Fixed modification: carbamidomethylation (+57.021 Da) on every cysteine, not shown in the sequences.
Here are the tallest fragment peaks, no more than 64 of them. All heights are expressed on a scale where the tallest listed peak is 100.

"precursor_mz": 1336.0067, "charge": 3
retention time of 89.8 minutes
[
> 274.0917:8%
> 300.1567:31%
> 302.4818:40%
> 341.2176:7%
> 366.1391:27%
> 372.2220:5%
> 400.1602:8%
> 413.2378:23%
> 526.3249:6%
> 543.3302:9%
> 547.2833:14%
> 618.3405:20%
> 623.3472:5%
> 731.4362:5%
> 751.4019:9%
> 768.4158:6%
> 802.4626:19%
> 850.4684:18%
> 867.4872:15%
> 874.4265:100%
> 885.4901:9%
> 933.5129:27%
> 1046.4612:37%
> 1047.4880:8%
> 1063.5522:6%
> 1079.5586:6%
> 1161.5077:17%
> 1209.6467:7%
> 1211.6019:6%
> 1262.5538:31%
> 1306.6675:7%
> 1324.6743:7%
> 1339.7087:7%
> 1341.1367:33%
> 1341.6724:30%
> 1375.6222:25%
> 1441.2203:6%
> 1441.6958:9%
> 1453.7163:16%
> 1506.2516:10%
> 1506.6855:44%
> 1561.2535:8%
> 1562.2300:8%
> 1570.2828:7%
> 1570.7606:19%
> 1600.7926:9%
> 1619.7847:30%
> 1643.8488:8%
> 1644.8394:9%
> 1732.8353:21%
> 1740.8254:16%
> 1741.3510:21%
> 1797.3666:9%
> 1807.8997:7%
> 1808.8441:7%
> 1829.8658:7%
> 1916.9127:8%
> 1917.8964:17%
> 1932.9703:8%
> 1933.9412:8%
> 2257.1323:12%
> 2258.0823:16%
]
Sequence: GIEILNQVQESLPELSN[+0.9840]HASILIMLTDGDPTEGVTDR
How sure: 40%
Close rivals: GIEILNQVQ[+0.9840]ESLPELSNHASILIMLTDGDPTEGVTDR (40%); none of these (20%)
Measured neutral mass: 4004.998 Da
Assigned peaks under the best match: [(874.4265, "y8"), (1506.6855, "y14"), (1046.4612, "y10"), (300.1567, "b3"), (1262.5538, "y12"), (1341.6724, "y25²⁺"), (1619.7847, "y15"), (1375.6222, "y13"), (413.2378, "b4"), (1732.8353, "y16"), (850.4684, "b8-NH3"), (1161.5077, "y11"), (1740.8254, "y32²⁺"), (867.4872, "b8"), (547.2833, "y5"), (2257.1323, "b21-NH3"), (1506.2516, "y28²⁺"), (1441.6958, "y27²⁺"), (751.4019, "b7-NH3"), (1797.3666, "y33²⁺"), (1561.2535, "y29-H2O²⁺"), (1932.9703, "y18"), (1570.2828, "y29²⁺"), (341.2176, "int ILN"), (768.4158, "b7"), (526.3249, "b5"), (623.3472, "b6-NH3")]

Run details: Sample species: Homo sapiens. Recorded for this sample: material: depleted plasma; treatment: adalimumab; clinical group: axial spondyloarthritis, responder. Protease used: trypsin. The instrument used was Q Exactive HF.